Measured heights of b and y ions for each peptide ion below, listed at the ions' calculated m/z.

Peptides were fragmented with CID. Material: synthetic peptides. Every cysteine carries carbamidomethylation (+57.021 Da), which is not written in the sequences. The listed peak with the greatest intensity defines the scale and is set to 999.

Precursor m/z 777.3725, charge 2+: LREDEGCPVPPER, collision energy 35
270.192	88	b2
304.162	9	y2
399.235	62	b3
401.214	67	y3
456.224	9	y8++
479.208	22	b8++
498.267	797	y4
514.262	931	b4
528.743	10	b9++
577.269	15	b10++
578.259	4	y10++
597.336	33	y5
625.795	16	b11++
643.305	385	b5
690.317	19	b12++
694.388	365	y6
700.326	42	b6
720.830	52	y12++
854.419	73	y7
860.357	130	b7
911.440	626	y8
957.409	27	b8
1040.483	999	y9
1056.478	894	b9
1153.531	29	b10
1155.510	112	y10
1250.583	14	b11
1284.552	189	y11
1379.626	353	b12

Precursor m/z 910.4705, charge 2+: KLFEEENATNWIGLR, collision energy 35
288.203	19	y2
345.224	405	y3
389.255	59	b3
430.243	1	y7++
458.309	254	y4
481.235	5	b8++
518.297	73	b4
587.304	11	y10++
644.388	440	y5
647.340	131	b5
651.826	10	y11++
681.820	25	b11++
716.347	12	y12++
738.362	4	b12++
758.431	588	y6
766.873	15	b13++
776.383	245	b6
789.881	35	y13++
823.415	7	b14++
846.423	69	y14++
859.478	906	y7
890.425	143	b7
930.516	613	y8
961.463	223	b8
1044.558	999	y9
1062.510	137	b9
1173.601	814	y10
1176.553	166	b10
1302.644	717	y11
1362.632	149	b11
1431.686	416	y12
1475.717	316	b12
1532.738	31	b13
1578.755	563	y13
1645.822	128	b14
1691.839	182	y14

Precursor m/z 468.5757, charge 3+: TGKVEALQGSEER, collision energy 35
152.584	1	y2++
159.076	3	b2
175.119	11	y1
217.106	1	y3++
258.145	2	b5++
260.622	11	y4++
287.171	70	b3
289.132	33	y5++
293.663	8	b6++
304.162	63	y2
350.205	270	b7++
353.162	331	y6++
386.240	10	b4
409.704	42	y7++
414.235	999	b8++
433.204	98	y3
442.745	130	b9++
445.222	32	y8++
486.261	35	b10++
509.744	11	y9++
515.282	48	b5
520.236	103	y4
550.783	44	b11++
559.278	87	y10++
577.258	895	y5
586.320	175	b6
615.304	18	b12++
623.325	18	y11++
651.836	15	y12++
699.404	301	b7
705.316	196	y6
818.400	1	y7
827.462	22	b8
884.484	4	b9

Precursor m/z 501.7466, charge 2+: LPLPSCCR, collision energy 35
175.119	2	y1
211.144	205	b2
291.610	5	y4++
324.228	167	b3
335.150	4	y2
340.136	135	y5++
396.678	216	y6++
421.281	10	b4
445.205	344	y7++
495.180	10	y3
508.313	1	b5
582.212	46	y4
668.344	4	b6
679.265	999	y5
792.349	186	y6
828.374	3	b7
889.402	24	y7

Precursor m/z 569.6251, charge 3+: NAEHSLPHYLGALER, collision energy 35
175.119	68	y1
186.087	51	b2
209.126	12	y3++
226.598	16	b4++
270.114	26	b5++
273.156	6	y5++
304.162	15	y2
315.130	108	b3
375.182	22	b7++
411.229	39	y7++
417.246	50	y3
443.712	793	b8++
452.189	114	b4
479.759	80	y8++
488.283	165	y4
525.244	999	b9++
528.285	367	y9++
539.221	95	b5
545.304	764	y5
581.786	205	b10++
584.827	64	y10++
610.296	85	b11++
628.343	323	y11++
652.305	125	b6
658.388	657	y6
696.873	666	y12++
749.358	102	b7
761.394	425	y13++
766.878	77	b14++
796.913	36	y14++
821.452	494	y7
886.417	120	b8
958.510	30	y8
1049.480	11	b9
1055.563	53	y9
1162.564	2	b10
1168.647	6	y10
1219.585	4	b11
1255.679	2	y11
1290.623	2	b12

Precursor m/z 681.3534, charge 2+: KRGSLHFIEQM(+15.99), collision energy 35
285.203	24	b2
294.112	63	y2
340.204	9	b6++
342.225	9	b3
413.738	29	b7++
423.154	43	y3
429.257	8	b4
467.229	12	y7++
470.280	97	b8++
534.801	165	b9++
536.238	114	y4
539.255	11	y9++
542.341	167	b5
598.830	999	b10++
617.306	233	y10++
683.307	1	y5
820.366	91	y6
826.468	217	b7
933.450	13	y7
939.552	464	b8
1020.482	24	y8
1068.595	322	b9
1077.503	44	y9
1196.653	267	b10
1233.604	34	y10

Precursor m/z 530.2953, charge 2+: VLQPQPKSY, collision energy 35
182.081	17	y1
213.160	134	b2
269.113	33	y2
311.663	5	y5++
341.218	347	b3
360.190	6	y6++
396.242	1	b7++
397.208	7	y3
424.219	189	y7++
438.271	11	b4
439.758	66	b8++
480.761	26	y8++
494.261	295	y4
566.330	147	b5
622.320	6	y5
663.382	4	b6
719.372	999	y6
791.477	49	b7
847.431	103	y7
878.509	31	b8
960.515	6	y8

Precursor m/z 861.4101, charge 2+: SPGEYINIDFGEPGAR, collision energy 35
242.114	5	b3
246.156	3	y2
303.178	11	y3
371.156	95	b4
400.230	753	y4
481.241	8	y9++
529.273	92	y5
534.219	129	b5
538.262	3	y10++
586.294	348	y6
647.304	231	b6
676.336	7	y12++
733.363	533	y7
740.857	13	y13++
761.346	102	b7
769.368	35	y14++
817.894	111	y15++
848.390	999	y8
874.430	140	b8
961.474	378	y9
989.457	244	b9
1075.517	981	y10
1136.526	112	b10
1188.601	463	y11
1193.547	56	b11
1322.590	438	b12
1351.664	322	y12
1419.643	5	b13
1476.664	8	b14
1480.707	25	y13
1537.728	64	y14
1547.701	31	b15
1634.781	3	y15

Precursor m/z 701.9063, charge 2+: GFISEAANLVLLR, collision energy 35
205.097	8	b2
288.203	255	y2
318.181	58	b3
401.287	999	y3
405.213	31	b4
435.282	1	y8++
500.355	415	y4
534.256	81	b5
543.319	16	y10++
599.861	119	y11++
605.293	107	b6
613.440	126	y5
673.396	65	y12++
676.330	137	b7
727.482	281	y6
790.373	39	b8
798.520	346	y7
869.557	341	y8
903.457	205	b9
998.599	112	y9
1002.525	699	b10
1085.631	275	y10
1115.609	283	b11
1198.715	14	y11
1228.694	288	b12